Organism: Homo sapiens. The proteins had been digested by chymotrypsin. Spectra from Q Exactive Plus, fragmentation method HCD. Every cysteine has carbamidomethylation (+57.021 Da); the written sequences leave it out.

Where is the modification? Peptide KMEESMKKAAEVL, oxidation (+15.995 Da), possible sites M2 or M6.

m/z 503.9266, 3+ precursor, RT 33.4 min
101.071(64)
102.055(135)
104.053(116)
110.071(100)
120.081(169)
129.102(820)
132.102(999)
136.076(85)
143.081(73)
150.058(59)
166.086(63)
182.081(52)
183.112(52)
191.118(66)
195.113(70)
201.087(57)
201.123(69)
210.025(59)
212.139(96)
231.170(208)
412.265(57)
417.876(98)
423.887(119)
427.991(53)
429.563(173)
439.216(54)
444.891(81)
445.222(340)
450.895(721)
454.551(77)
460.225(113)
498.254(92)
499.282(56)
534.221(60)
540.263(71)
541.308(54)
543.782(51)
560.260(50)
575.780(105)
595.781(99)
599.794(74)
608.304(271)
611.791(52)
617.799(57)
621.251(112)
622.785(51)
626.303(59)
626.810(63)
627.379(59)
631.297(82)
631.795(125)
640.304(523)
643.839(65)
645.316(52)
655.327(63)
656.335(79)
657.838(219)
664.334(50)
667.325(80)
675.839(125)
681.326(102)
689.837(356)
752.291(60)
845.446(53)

M2 accounts for b4 at 534.221 and b5 at 621.251, which M6 cannot do. Site: M2. Peptide: KM(+15.99)EESMKKAAEVL.

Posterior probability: 95%
Peak identities:
- imm(E), 102.055
- imm(M), 104.053
- y1, 132.102
- b2-CH4SO, 212.139
- y2, 231.170
- parent-NH3^3, 498.254
- b4, 534.221
- b9^2, 540.263
- b10^2, 575.780
- b5, 621.251
- b11-H2O^2, 631.297
- b11-NH3^2, 631.795
- b11^2, 640.304
- b12-NH3^2, 681.326
- b12^2, 689.837
- b6, 752.291